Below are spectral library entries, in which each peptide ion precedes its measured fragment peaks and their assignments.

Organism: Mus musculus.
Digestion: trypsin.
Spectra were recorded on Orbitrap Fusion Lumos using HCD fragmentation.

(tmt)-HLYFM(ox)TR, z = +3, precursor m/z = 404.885
120.08 31 immonium F
136.08 79 immonium Y
144.08 3
158.09 11 y1-NH3+
170.12 23
173.15 5
175.12 32 y1+
175.16 3
176.16 8
178.20 37
178.21 8
184.12 9 b1++
185.09 4
186.15 3
188.16 2
230.16 2
230.17 69 cleaved tag
231.11 3
245.12 4
248.18 3
259.14 11 y2-NH3+
260.15 2
276.17 9 y2+
283.14 6
284.14 4
308.19 4
332.18 4
339.23 30 a1+
342.18 7
345.70 2
359.20 22 y3-CH4SO+
366.23 2
366.25 3
367.23 100 b1+
369.22 4
376.28 12
395.74 2
423.20 4 y3+
432.26 4
434.26 15
447.31 4
452.32 6 a2+
455.41 2
459.31 4
463.23 3
479.25 5
480.31 33 b2+
489.25 5
489.36 3
506.27 44 y4-CH4SO+
515.30 4
518.35 4
519.35 8
547.34 7
570.27 7 y4+
579.33 4
615.38 2 a3+
643.38 4 b3+
650.36 7
651.36 7
654.37 7
669.34 23 y5-CH4SO+
782.42 4 y6-CH4SO+
1186.12 2
Chance of being right: 0.99

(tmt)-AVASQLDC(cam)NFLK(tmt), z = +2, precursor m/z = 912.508
120.08 6 immonium F
173.15 5
175.12 4
176.16 5
178.20 4
178.20 15
186.15 4
188.16 5
216.10 4 int SQ
230.17 100 cleaved tag
273.21 25 a1+
301.21 61 b1+
364.19 3
372.28 20 a2+
376.28 62 y1+
400.28 54 b2+
422.15 5 int C(cam)NF
443.32 5 a3+
471.31 41 b3+
489.36 25 y2+
530.35 6 a4+
540.33 4 b4-H2O+
558.34 27 b4+
575.37 9
636.43 19 y3+
658.41 12 a5+
668.39 10 b5-H2O+
686.40 33 b5+
733.44 4 y4-NH3+
739.93 5
748.43 6
750.47 14 y4+
771.49 5 a6+
799.49 18 b6+
879.38 5
903.99 13 p-NH3++
910.50 37 y5+
914.51 47 b7+
992.46 5
1008.50 4 y6-NH3+
1025.53 26 y6+
1046.55 7 a8+
1074.54 11 b8+
1097.57 4
1138.61 16 y7+
1160.59 7 a9+
1188.59 30 b9+
1249.64 7 y8-NH3+
1266.67 9 y8+
1307.66 14 a10+
1335.66 21 b10+
1353.70 22 y9+
1424.74 24 y10+
1448.74 9 b11+
1466.75 4
1523.80 11 y11+
1594.84 8
1648.86 5
1649.85 5
1651.87 4
1652.86 5
1665.88 9
1666.88 23
1669.89 25
Chance of being right: 0.99

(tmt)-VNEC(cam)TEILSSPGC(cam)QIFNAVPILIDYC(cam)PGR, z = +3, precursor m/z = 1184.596
120.08 4 immonium F
133.04 4 immonium C(cam)
155.08 3 int PG
172.11 4
175.12 5 y1+
178.20 41
178.21 5
183.15 10 int PI-CO
211.14 9 int PI
224.10 5
230.17 11 cleaved tag
262.12 4 int FN
287.12 5
289.10 5 int C(cam)Q
301.24 4 a1+
312.17 8 y3-NH3+
315.11 9 int PGC(cam)
324.23 6 int PIL
329.19 14 y3+
329.24 6 b1+
332.14 9
333.16 5 int FNA
352.16 4
376.28 9
443.17 21 int PGC(cam)Q
443.28 5 b2+
472.20 4 y4-NH3+
489.22 6 y4+
528.26 7
530.20 3
556.25 8 int PGC(cam)QI
572.32 7 b3+
652.29 47 y5+
723.46 4
732.35 12 b4+
767.31 14 y6+
833.40 9 b5+
880.40 11 y7+
888.40 7
934.45 8 a6+
944.43 4 b6-H2O+
962.44 63 b6+
993.48 11 y8+
1036.66 3
1047.53 8 a7+
1075.53 50 b7+
1186.60 5 y10-NH3+
1188.61 42 b8+
1203.62 100 y10+
1257.63 12 b9-H2O+
1275.64 24 b9+
1302.69 13 y11+
1303.69 14 y11+ 13C
1326.66 6
1327.66 6
1334.68 4 a10+
1344.67 21 b10-H2O+
1362.68 16 b10+
1373.72 6 y12+
1374.73 7 y12+ 13C
1487.77 8 y13+
1488.77 10 y13+ 13C
1634.83 10 y14+
1635.84 14 y14+ 13C
Chance of being right: 0.90